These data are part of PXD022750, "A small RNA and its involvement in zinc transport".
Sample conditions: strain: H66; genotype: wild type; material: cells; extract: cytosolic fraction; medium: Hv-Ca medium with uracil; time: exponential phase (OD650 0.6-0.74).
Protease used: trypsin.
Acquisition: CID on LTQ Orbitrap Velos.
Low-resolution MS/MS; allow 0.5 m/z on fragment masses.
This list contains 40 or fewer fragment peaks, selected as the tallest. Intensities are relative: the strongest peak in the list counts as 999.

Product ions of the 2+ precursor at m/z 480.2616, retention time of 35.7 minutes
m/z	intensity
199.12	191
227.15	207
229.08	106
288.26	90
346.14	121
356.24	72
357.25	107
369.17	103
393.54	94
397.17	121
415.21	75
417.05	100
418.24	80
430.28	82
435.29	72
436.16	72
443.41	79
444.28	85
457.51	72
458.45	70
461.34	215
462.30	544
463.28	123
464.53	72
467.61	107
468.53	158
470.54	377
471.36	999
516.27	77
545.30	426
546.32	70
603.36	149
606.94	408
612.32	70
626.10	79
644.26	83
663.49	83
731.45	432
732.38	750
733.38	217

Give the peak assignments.
229.08 is b2; 288.26 is y2; 397.17 is b4-18; 415.21 is b4; 430.28 is y4; 471.36 is parent-18^2; 545.30 is y5; 546.32 is y5+i; 644.26 is y6 or a7; 731.45 is y7

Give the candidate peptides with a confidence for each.
LDSVDAALR [near certain]